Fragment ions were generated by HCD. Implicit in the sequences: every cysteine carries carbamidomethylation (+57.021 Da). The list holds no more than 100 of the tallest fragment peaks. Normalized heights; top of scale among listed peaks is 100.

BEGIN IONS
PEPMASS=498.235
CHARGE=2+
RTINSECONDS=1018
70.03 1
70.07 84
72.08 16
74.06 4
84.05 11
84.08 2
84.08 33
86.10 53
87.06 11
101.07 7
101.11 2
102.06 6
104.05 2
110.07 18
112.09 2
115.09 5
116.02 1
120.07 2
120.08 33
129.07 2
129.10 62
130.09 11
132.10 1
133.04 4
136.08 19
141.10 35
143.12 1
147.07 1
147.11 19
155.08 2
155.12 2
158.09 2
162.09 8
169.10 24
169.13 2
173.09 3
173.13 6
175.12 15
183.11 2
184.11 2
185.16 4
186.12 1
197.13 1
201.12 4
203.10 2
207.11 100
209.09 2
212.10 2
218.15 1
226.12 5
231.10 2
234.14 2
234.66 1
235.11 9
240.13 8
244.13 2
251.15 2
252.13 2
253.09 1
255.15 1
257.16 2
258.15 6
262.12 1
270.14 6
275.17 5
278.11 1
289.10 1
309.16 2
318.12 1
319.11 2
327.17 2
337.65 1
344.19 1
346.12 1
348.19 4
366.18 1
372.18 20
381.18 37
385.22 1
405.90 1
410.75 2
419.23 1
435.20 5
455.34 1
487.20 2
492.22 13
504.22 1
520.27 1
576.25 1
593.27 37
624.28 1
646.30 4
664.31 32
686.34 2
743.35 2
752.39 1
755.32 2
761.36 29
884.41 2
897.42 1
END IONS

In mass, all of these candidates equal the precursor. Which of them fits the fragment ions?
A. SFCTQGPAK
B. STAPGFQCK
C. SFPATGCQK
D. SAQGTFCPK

(C)
Matched fragment ions of the b and y series: 5 for A, 2 for B, 9 for C and 1 for D.

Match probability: 99%
Peak labels: 147.11 -> y1; 275.17 -> y2; 435.20 -> y3; 492.22 -> y4; 593.27 -> y5; 664.31 -> y6; 761.36 -> y7; 381.18 -> y7^2; 235.11 -> b2; 129.10 -> y1-H2O; 130.09 -> y1-NH3; 257.16 -> y2-H2O; 258.15 -> y2-NH3; 576.25 -> y5-NH3; 646.30 -> y6-H2O; 743.35 -> y7-H2O; 372.18 -> y7-H2O^2; 207.11 -> a2; 141.10 -> internal PA-CO; 155.08 -> internal AT-H2O; 169.10 -> internal PA; 173.09 -> internal AT; 252.13 -> internal PAT-H2O; 270.14 -> internal PAT; 289.10 -> internal CQ; 319.11 -> internal TGC; 327.17 -> internal PATG; 346.12 -> internal GCQ; 487.20 -> internal PATGC; 70.07 -> imm(P); 74.06 -> imm(T); 84.05 -> imm(Q-NH3); 84.08 -> imm(K-NH3); 101.07 -> imm(Q); 101.11 -> imm(K); 120.08 -> imm(F); 133.04 -> imm(C(cam))